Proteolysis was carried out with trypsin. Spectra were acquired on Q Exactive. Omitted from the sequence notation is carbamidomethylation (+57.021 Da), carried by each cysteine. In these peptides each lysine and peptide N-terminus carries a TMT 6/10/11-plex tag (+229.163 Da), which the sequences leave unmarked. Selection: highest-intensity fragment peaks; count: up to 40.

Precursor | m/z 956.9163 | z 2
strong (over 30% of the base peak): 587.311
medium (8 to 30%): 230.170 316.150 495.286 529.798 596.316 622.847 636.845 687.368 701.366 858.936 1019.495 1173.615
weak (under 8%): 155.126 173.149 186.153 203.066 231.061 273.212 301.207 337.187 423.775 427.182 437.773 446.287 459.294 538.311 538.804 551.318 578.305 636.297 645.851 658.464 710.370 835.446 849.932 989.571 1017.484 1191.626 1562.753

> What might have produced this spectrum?
#1 AKSEDS(ph)DVELS(ph)D - 0.99

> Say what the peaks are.
203.066  y2-H3PO4
230.170  cleaved tag
273.212  a1
301.207  b1
316.150  y3-H3PO4
529.798  b6-H3PO4++
587.311  b7-H3PO4++
636.297  b7++
636.845  b8-H3PO4++
658.464  b2
701.366  b9-H3PO4++
989.571  b5
1173.615  b7-H3PO4

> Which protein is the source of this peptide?
Zinc finger MYM-type protein 4 (ZMYM4, Q5VZL5), residues 1537 to 1548.

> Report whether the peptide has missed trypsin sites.
Yes; the enzyme missed 1, after K2.